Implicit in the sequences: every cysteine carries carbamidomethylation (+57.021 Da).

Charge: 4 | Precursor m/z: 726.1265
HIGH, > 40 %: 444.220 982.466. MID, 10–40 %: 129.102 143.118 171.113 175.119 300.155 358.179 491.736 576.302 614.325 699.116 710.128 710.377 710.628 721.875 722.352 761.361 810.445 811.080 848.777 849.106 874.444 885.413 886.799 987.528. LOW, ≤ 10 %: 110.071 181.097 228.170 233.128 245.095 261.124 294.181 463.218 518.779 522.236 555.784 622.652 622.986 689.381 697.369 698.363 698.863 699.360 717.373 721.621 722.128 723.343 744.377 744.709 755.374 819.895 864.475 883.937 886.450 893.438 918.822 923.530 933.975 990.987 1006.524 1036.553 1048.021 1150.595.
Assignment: M(ox)PLLSLHLDVKENGEVKPYSIEMSR (0.99)
Chemical formula: C127H209N33O40S2
Calculated monoisotopic mass: 2900.4776 Da
Mass error: -0.2 ppm
Explained intensity: 48%
Bond coverage: 16 of 24
From protein: COMM domain-containing protein 8 (COMMD8, Q9NX08)
Protein's organism: Homo sapiens
Order not fixed by the main ion series: S5-L6, H7-L8, N13-V16, S20-I21, E22-S24
What each peak is:
y8	982.466
precursor-CH4SO 4+ 13C	710.377
precursor-CH4SO 4+ 13C2	710.628
y6	722.352
y22 3+ 13C	849.106
y8 2+	491.736
precursor-CH4SO 4+	710.128
b3	358.179
y21 3+	811.080
precursor-NH3 4+	721.875
y1	175.119
y22 3+	848.777
y7	885.413
y19 3+ 13C	744.709
y16 3+ 13C	622.986
b2	245.095
y14 2+	819.895
y17 2+	990.987
b2-CH4SO	181.097
y24 3+	918.822
y15 2+	883.937
y13 2+	755.374
precursor-NH3 4+ 13C	722.128
y9 2+	555.784
y4	522.236
y16 3+	622.652
immonium H	110.071
b9	1036.553
b3-CH4SO	294.181
precursor-H2O 4+	721.621
b9 2+	518.779
y19 3+	744.377

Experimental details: The analysed material came from Homo sapiens. The digesting enzyme was trypsin. Spectra were acquired by HCD fragmentation.